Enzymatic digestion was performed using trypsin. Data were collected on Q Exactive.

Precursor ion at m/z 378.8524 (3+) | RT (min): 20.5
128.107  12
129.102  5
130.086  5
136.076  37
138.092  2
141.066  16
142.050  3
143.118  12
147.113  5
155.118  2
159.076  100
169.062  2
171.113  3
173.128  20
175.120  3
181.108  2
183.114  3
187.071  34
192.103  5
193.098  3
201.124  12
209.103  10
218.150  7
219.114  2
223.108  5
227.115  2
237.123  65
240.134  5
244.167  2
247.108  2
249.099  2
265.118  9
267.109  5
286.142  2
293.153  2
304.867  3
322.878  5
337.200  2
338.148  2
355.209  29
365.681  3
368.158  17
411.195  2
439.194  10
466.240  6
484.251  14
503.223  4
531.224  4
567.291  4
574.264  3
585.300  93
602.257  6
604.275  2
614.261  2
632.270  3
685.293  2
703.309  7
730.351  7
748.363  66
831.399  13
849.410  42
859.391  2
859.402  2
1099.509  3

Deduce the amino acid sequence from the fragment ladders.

The precursor ion (m/z 378.8524, charge 3+) has a neutral mass of 1133.535 Da.

y series | from C-terminus | start H2O + H+ (19.018):
y1 147.113: +128.095 = K
y2 218.150: +71.037 = A
y3 355.209: +137.059 = H
y4 484.251: +129.042 = E
y5 585.300: +101.049 = T
y6 748.363: +163.063 = Y
y7 849.410: +101.047 = T
Step from the last y ion to MH+: 285.13 = a gap that may be E + R, or V + W (this step gives no order)

b ladder, read from the N-terminal end, beginning with a proton (1.007):
b ion 187.071: +186.064 = a gap that may be W, or A + D, or E + G (this step gives no order)
b ion 286.142: +99.071 = V

What the steps support is (186.064 Da)VTYTEHAK; they leave the rest open.

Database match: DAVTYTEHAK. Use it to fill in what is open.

The gap of 186.064 is DA, calculated 186.064.
The whole peptide comes to 1133.535 Da, against 1133.535 measured.

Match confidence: 0.99
Labelled peaks: [(159.08, "a2"), (585.30, "y5"), (748.36, "y6"), (237.12, "internal TY-CO"), (849.41, "y7"), (136.08, "immonium Y"), (187.07, "b2"), (355.21, "y3"), (368.16, "internal TEH"), (484.25, "y4"), (831.40, "y7-H2O"), (143.12, "internal AV-CO"), (201.12, "y2-NH3"), (439.19, "internal TEHA"), (209.10, "internal HA"), (265.12, "internal TY"), (730.35, "y6-H2O"), (218.15, "y2"), (466.24, "y4-H2O"), (147.11, "y1"), (129.10, "y1-H2O"), (130.09, "y1-NH3"), (267.11, "internal EH"), (567.29, "y5-H2O"), (171.11, "internal AV"), (365.68, "y6-H2O^2+"), (337.20, "y3-H2O"), (338.15, "internal EHA"), (286.14, "b3"), (169.06, "b2-H2O"), (181.11, "internal HA-CO"), (293.15, "y5^2+"), (249.10, "internal EH-H2O"), (247.11, "internal TY-H2O")]